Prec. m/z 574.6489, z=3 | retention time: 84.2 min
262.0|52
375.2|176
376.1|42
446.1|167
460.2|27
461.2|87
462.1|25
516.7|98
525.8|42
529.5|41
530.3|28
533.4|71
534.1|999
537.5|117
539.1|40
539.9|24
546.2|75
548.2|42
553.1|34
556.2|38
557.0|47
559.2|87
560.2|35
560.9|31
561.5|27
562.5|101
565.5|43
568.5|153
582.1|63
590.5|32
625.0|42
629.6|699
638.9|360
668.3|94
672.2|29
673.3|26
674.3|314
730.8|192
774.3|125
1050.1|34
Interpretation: (tmt)-YYTYTELLAISR (confidence 99%)
Molecular formula: C78[13C]4H125N16[15N]O23
Theoretical neutral mass: 1720.9239 Da
Protein match: RIKEN cDNA 2410002F23 gene (2410002F23Rik, Q3TE80)
Protein positions: 17-28
Species: Mus musculus
Neutral mass: 1720.925 Da
Order taken from the database: Y1-Y2, Y4-T5
Ion assignments:
262.0|52 "y2"
375.2|176 "y3"
376.1|42 "y3 iso1"
446.1|167 "y4"
460.2|27 "?"
461.2|87 "b5++"
462.1|25 "?"
516.7|98 "b6-H2O++"
525.8|42 "b6++"
529.5|41 "?"
530.3|28 "?"
533.4|71 "y9++"
534.1|999 "?"
537.5|117 "?"
539.1|40 "?"
539.9|24 "?"
546.2|75 "?"
548.2|42 "?"
553.1|34 "?"
556.2|38 "b2"
557.0|47 "?"
559.2|87 "y5"
560.2|35 "y5 iso1"
560.9|31 "?"
561.5|27 "?"
562.5|101 "?"
565.5|43 "?"
568.5|153 "precursor-H2O+++"
582.1|63 "b7++"
590.5|32 "?"
625.0|42 "?"
629.6|699 "b8-H2O++"
638.9|360 "b8++"
668.3|94 "?"
672.2|29 "y6"
673.3|26 "?"
674.3|314 "b9++"
730.8|192 "b10++"
774.3|125 "b11++"
1050.1|34 "?"

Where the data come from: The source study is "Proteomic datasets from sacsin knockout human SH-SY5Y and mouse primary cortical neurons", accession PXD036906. Organism: Mus musculus. The digest was prepared with trypsin. Fragmented using CID. The fragment scans are low resolution (about ±0.5 m/z).